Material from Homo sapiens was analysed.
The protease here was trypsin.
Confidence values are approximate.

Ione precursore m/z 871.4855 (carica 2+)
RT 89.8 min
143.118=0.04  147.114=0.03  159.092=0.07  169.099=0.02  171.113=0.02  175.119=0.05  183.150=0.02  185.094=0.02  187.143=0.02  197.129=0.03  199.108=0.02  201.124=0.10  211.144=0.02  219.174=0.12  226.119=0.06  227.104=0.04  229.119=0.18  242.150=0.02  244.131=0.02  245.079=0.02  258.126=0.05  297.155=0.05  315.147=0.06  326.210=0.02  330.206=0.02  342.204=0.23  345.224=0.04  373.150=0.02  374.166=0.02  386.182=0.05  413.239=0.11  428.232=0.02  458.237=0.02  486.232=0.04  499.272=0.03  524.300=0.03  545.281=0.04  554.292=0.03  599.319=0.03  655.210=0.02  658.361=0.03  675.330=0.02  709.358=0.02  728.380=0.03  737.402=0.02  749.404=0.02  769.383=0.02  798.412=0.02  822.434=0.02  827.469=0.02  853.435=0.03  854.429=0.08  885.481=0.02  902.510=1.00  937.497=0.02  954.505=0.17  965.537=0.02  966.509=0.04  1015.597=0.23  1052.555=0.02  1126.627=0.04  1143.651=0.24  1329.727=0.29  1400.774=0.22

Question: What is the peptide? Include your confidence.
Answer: DLIAWQIPFLAEGIR - 0.99

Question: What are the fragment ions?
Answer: 143.118 -> int GI-CO, 159.092 -> W immonium, 171.113 -> int GI, 175.119 -> y1, 183.150 -> int IP-CO, 201.124 -> a2, 211.144 -> int IP, 229.119 -> b2, 242.150 -> int QI, 258.126 -> int AW, 315.147 -> int WQ, 342.204 -> b3, 345.224 -> y3, 386.182 -> int AWQ, 413.239 -> b4, 428.232 -> int WQI, 599.319 -> b5, 709.358 -> b6-H2O, 885.481 -> y8-NH3, 902.510 -> y8, 1015.597 -> y9, 1126.627 -> y10-NH3, 1143.651 -> y10, 1329.727 -> y11, 1400.774 -> y12

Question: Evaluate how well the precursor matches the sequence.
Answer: Error in ppm: +0.1 (calculated m/z 871.4854).

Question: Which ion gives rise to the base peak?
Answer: The ion observed at m/z 902.510 is y8. It represents the last 8 residues (PFLAEGIR), charge 1+.

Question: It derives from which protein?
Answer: Dedicator of cytokinesis protein 1 (DOCK1, Q14185), residues 1566 to 1580.